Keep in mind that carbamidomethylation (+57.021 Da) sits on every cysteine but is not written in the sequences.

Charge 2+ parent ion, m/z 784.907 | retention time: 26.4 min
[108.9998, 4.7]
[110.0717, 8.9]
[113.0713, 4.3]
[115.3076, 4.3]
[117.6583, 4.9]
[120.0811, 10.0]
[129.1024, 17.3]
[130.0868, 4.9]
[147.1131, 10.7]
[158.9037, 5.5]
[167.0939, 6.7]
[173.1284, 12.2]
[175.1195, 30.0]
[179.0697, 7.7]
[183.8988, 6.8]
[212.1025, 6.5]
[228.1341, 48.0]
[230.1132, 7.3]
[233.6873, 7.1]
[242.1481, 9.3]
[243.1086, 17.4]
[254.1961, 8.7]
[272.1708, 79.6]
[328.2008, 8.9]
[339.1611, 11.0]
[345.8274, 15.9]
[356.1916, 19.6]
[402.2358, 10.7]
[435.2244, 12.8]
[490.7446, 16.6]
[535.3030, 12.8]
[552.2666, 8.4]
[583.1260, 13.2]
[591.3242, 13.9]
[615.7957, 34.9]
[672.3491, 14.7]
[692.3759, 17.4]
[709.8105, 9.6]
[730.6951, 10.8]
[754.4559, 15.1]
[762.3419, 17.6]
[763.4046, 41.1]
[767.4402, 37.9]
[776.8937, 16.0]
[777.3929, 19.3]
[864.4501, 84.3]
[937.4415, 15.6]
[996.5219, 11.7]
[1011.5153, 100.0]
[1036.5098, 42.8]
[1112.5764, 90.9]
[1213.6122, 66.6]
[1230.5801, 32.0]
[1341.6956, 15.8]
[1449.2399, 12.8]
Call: LNQTTFTATRPGVY
Assignment confidence: 99%
Chemical formula: C70H109N19O22 | Monoisotopic mass: 1567.7995 Da | Share of listed intensity explained: 49% | Cleavages seen: 9 of 13 | Neutral mass: 1567.799 Da
Fragment matches: imm(F) (120.0811) | int QT-H2O (212.1025) | b2 (228.1341) | int QT (230.1132) | int NQ (243.1086) | a3 (328.2008) | b3-NH3 (339.1611) | b3 (356.1916) | y4 (435.2244) | y5 (591.3242) | y6 (692.3759) | y7 (763.4046) | y8 (864.4501) | y9 (1011.5153) | y10 (1112.5764) | y11 (1213.6122) | y12 (1341.6956)

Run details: Source organism: Homo sapiens. Conditions of this sample: run type: fraction series; strain: MHCC97H; material: cells; health: hepatocellular carcinoma; method: Q Exactive, data-dependent LC-MS/MS; fraction: fraction 8. Fragmentation was carried out by HCD.